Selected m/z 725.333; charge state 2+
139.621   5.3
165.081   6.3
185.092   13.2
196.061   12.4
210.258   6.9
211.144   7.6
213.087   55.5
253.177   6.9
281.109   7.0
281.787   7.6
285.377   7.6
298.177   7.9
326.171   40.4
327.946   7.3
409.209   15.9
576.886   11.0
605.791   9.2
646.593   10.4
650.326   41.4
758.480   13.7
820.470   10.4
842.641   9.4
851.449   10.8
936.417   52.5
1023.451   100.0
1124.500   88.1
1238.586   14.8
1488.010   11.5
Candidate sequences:
1. DPLTSGNDTWSTR: 90%
Modified residues: none
Theoretical neutral mass: 1448.6532 Da
Explained intensity: 71%
Backbone bonds with an ion: 5 of 12
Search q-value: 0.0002
Annotated peaks: 185.09 (a2) | 211.14 (int PL) | 213.09 (b2) | 298.18 (a3) | 326.17 (b3) | 409.21 (b4-H2O) | 650.33 (y5) | 936.42 (y8) | 1023.45 (y9) | 1124.50 (y10)

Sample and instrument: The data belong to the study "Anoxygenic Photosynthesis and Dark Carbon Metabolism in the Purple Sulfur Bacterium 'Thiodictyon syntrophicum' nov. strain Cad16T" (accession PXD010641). Origin (species): Candidatus Thiodictyon syntrophicum str. Cad16. Sample conditions: strain: Cad16T; genome: GCA_002813775.1; material: cells from in situ dialysis bag culture; medium: autotrophic Pfennig's medium II; setting: Lake Cadagno chemocline, in situ. The proteins underwent trypsin digestion. MS/MS on Q Exactive, fragmentation by HCD.